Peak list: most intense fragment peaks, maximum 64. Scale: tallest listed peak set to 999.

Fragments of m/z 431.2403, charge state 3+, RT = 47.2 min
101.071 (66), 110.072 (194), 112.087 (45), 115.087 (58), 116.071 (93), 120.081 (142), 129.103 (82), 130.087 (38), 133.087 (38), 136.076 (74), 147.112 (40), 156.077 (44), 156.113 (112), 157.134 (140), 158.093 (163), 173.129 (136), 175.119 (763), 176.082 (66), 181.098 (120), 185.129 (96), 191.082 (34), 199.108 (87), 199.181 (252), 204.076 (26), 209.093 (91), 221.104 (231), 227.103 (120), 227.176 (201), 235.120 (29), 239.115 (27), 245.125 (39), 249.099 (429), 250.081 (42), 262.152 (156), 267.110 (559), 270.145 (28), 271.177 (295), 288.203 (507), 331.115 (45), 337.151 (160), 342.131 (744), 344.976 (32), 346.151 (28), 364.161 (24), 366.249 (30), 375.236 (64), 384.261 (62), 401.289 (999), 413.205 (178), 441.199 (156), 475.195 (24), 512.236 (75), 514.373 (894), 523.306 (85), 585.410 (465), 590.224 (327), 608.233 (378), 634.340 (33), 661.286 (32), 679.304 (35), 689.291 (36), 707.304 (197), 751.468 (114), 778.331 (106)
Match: EHPEDVALLIR (50%); EHPEDVALLLR (50%)
Peak assignments for the leading candidate:
ion	m/z
y(3)	401.289
y(4)	514.373
y(1)	175.119
internal-PED	342.131
b(2)	267.110
y(2)	288.203
y(5)	585.410
b(2)-H2O	249.099
b(5)	608.233
b(5)-H2O	590.224
y(2)-NH3	271.177
internal-LL-CO	199.181
internal-LL	227.176
b(6)	707.304
immonium H	110.072
y(1)-NH3	158.093
internal-PEDV	441.199
internal-AL-CO	157.134
internal-PE	227.103
internal-AL	185.129
internal-PE-H2O	209.093
internal-PE-CO	199.108
internal-PEDVA	512.236
y(3)-NH3	384.261
immonium R-NH3	112.087
b(6)-H2O	689.291
a(6)	679.304
internal-HP	235.120
b(3)-H2O	346.151
a(2)	239.115
b(3)	364.161
b(4)-H2O	475.195

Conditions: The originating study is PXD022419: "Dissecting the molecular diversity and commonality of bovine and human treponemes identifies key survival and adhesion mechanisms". Conditions of this sample: material: cell pellet. Digestion protease: trypsin. The instrument in this experiment was Q Exactive.